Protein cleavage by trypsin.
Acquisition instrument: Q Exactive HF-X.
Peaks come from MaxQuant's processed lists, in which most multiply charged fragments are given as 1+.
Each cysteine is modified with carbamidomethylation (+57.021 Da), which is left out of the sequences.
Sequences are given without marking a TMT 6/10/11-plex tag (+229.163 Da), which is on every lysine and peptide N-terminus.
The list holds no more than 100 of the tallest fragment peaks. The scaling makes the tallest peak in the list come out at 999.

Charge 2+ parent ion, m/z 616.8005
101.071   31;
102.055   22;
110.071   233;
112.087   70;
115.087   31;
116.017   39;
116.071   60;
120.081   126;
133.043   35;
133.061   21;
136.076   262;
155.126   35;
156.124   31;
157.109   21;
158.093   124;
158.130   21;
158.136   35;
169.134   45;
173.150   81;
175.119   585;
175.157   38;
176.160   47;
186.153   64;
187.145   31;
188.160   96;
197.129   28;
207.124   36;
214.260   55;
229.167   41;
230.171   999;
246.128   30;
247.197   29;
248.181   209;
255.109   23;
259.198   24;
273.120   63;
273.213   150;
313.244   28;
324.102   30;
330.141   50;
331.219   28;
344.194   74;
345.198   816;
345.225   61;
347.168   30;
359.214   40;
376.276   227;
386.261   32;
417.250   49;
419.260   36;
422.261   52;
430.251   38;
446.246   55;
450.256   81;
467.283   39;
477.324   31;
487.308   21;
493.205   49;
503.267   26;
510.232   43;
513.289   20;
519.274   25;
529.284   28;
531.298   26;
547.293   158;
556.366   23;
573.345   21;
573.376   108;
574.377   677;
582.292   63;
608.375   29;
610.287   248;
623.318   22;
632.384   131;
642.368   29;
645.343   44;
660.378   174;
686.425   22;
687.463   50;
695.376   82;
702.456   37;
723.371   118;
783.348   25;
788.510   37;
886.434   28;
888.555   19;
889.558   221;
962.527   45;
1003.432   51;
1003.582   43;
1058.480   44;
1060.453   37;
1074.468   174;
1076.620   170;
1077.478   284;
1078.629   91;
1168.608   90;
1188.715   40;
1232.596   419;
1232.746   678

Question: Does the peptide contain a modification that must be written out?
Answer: No, none.

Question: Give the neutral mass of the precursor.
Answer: That works out to 1231.586 Da: (m/z − 1.00728) × 2.

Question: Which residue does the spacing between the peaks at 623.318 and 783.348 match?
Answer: The two peaks differ by 160.030; this matches cysteine (C) with carbamidomethylation, residue mass 160.031.

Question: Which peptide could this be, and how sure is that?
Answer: GYCIYGDR [98%]

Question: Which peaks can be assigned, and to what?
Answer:
intact tag: 230.171
y1: 175.119
precursor: 1232.596
imm Y: 136.076
b3: 610.287
y1-NH3: 158.093
b4: 723.371
a4: 695.376
b2: 450.256
imm R-NH3: 112.087
a3: 582.292
y2-NH3: 273.120
a2: 422.261
y3-NH3: 330.141
y4-NH3: 493.205
b7: 1058.480
y4: 510.232
imm C(cam): 133.043
y3: 347.168
b5: 886.434
y6: 783.348
a1: 259.198
y5: 623.318
y1-H2O: 157.109

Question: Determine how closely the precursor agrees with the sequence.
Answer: m/z calculated: 616.8002. Resulting error: +0.5 ppm.

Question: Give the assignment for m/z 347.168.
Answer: m/z: 347.168 | Ion: y3 | Description: the last 3 residues (GDR), charge 1+